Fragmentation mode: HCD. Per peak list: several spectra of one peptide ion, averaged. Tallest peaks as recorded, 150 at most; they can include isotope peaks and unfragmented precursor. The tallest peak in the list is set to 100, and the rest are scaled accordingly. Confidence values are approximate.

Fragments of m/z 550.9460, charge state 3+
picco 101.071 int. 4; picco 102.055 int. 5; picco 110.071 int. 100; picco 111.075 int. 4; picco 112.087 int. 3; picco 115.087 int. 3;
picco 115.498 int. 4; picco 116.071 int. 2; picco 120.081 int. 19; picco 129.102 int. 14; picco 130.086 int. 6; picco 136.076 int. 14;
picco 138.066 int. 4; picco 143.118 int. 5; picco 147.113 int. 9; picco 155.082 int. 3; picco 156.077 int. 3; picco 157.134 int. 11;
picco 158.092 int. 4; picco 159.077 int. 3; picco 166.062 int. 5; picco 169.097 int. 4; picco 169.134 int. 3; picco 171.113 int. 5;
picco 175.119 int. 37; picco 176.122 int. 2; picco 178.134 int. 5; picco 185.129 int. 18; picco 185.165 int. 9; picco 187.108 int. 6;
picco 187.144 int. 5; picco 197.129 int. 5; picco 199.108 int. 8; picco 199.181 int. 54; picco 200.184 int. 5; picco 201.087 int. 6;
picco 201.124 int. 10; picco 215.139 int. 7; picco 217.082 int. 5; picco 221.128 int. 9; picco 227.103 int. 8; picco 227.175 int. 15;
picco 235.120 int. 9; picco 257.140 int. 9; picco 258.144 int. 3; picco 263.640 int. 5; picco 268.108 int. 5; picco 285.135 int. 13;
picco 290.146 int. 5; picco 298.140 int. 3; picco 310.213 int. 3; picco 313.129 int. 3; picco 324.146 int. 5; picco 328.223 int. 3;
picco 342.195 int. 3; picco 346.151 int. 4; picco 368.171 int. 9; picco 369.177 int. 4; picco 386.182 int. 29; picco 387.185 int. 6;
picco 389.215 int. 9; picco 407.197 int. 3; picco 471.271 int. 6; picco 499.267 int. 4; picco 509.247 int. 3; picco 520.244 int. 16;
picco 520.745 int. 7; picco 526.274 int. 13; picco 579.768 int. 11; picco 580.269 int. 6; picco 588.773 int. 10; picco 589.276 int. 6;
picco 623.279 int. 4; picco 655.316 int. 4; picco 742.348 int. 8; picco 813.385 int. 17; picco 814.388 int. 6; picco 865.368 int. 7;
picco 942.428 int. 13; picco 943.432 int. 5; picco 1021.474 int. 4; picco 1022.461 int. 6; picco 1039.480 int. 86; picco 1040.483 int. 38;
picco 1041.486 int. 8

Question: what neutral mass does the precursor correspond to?
Multiplying (m/z − 1.00728) by 3 gives a neutral mass of 1649.816 Da.

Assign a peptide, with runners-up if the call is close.
IITFHPEASEHVDR
Match confidence: 99%

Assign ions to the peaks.
175.12 = y1, 290.15 = y2, 389.22 = y3, 526.27 = y4, 263.64 = y4^2, 655.32 = y5, 742.35 = y6, 813.39 = y7, 407.20 = y7^2, 942.43 = y8, 1039.48 = y9, 520.24 = y9^2, 588.77 = y10^2, 227.18 = b2, 328.22 = b3, 158.09 = y1-17, 509.25 = y4-17, 1021.47 = y9-18, 1022.46 = y9-17, 579.77 = y10-18^2, 310.21 = b3-18, 199.18 = a2, 159.08 = AS internal, 187.14 = IT-28 internal, 197.13 = IT-18 internal, 199.11 = PE-28 internal, 201.09 = EA internal, 215.14 = IT internal, 217.08 = SE internal, 227.10 = PE internal, 235.12 = HP internal, 257.14 = FH-28 internal, 285.14 = FH internal, 298.14 = PEA internal, 368.17 = TFH-18 internal, 386.18 = TFH internal, 499.27 = ITFH internal, 102.06 = imm(E), 110.07 = imm(H), 112.09 = imm(R-17), 120.08 = imm(F), 111.08 = imm(H) M+1, 176.12 = y1 M+1, 200.18 = a2 M+1, 258.14 = FH-28 internal M+1, 369.18 = TFH-18 internal M+1, 387.19 = TFH internal M+1, 520.75 = y9^2 M+1, 580.27 = y10-18^2 M+1, 589.28 = y10^2 M+1, 814.39 = y7 M+1, 943.43 = y8 M+1, 1040.48 = y9 M+1, 1041.49 = y9 M+2

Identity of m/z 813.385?
The ion y7 gives the peak at m/z 813.385; it corresponds to the last 7 residues (ASEHVDR), charge 1+.

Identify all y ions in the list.
y1, y2, y3, y4, y5, y6, y7, y8, y9 and y10.

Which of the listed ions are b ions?
b2 and b3.